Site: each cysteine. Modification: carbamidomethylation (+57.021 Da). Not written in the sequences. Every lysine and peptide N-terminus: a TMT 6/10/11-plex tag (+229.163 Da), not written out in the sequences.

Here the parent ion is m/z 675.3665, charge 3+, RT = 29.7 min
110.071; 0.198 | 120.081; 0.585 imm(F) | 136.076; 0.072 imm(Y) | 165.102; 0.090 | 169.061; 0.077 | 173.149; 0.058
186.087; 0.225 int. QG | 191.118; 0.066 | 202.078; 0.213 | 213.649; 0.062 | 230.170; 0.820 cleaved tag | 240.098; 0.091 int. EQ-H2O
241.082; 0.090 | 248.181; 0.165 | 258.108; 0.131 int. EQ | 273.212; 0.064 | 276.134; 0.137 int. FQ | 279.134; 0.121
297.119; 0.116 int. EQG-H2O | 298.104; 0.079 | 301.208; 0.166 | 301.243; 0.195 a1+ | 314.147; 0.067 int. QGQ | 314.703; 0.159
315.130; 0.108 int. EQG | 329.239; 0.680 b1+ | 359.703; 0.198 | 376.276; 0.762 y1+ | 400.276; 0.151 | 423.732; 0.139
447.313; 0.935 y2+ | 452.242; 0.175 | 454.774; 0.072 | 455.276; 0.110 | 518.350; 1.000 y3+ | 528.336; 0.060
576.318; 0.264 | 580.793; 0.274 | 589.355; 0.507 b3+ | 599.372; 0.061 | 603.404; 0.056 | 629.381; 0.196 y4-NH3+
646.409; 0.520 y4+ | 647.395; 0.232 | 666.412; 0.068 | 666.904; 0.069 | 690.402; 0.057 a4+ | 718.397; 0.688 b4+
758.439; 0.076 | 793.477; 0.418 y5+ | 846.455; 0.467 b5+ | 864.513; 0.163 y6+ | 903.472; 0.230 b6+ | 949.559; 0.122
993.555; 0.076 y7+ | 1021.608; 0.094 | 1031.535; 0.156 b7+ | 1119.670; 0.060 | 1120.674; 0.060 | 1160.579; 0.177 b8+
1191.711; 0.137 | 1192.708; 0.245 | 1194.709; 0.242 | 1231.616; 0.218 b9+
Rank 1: VPYEQGQEAFQAAK
Estimated confidence: 0.99
Modifications: only the fixed ones | Elemental formula: C86[13C]8H144N20[15N]2O27 | Theoretical neutral mass: 2023.0780 Da | Precursor error: -0.2 ppm | Share of listed intensity explained: 68% | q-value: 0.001 | Measured neutral mass: 2023.078 Da | Residues the ladder does not order: P2-Y3

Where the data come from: The sample was sourced from Chryseobacterium sp. P567. Proteins were proteolysed with trypsin. Acquisition details: instrument Orbitrap Exploris 480, fragmentation HCD.